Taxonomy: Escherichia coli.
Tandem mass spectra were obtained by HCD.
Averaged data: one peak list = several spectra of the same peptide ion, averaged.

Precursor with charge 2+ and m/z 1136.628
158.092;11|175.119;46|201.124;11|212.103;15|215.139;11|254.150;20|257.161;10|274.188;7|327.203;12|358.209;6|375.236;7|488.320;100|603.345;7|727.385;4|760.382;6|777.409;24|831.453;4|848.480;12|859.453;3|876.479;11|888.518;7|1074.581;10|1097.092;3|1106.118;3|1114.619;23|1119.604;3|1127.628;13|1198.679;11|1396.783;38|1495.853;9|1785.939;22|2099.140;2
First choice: LTGMAFRVPTPNVSVVDLTVR, 0.99
Mods: none
Elemental formula: C101H170N28O29S
Calculated monoisotopic mass: 2271.2409 Da
Explained intensity: 85%
From protein: Glyceraldehyde-3-phosphate dehydrogenase A (gapA, P0A9B2)
Location: 226-246
Protein's organism: Escherichia coli
Order taken from the database: L1-T2, G3-R7, P9-T10, P11-V13, S14-V16
Peak labels:
158.092;11 <y1-NH3>|175.119;46 <y1>|201.124;11 <TV internal>|212.103;15 <PN internal>|215.139;11 <b2>|254.150;20 <b3-H2O>|257.161;10 <y2-NH3>|274.188;7 <y2>|327.203;12 <unassigned>|358.209;6 <y3-NH3>|375.236;7 <y3>|488.320;100 <y4>|603.345;7 <y5>|727.385;4 <b14-H2O^2>|760.382;6 <b7-NH3>|777.409;24 <b7>|831.453;4 <unassigned>|848.480;12 <a8>|859.453;3 <b8-NH3>|876.479;11 <b8>|888.518;7 <y8>|1074.581;10 <b10>|1097.092;3 <unassigned>|1106.118;3 <unassigned>|1114.619;23 <unassigned>|1119.604;3 <unassigned>|1127.628;13 <p-H2O^2>|1198.679;11 <y11>|1396.783;38 <y13>|1495.853;9 <y14>|1785.939;22 <unassigned>|2099.140;2 <unassigned>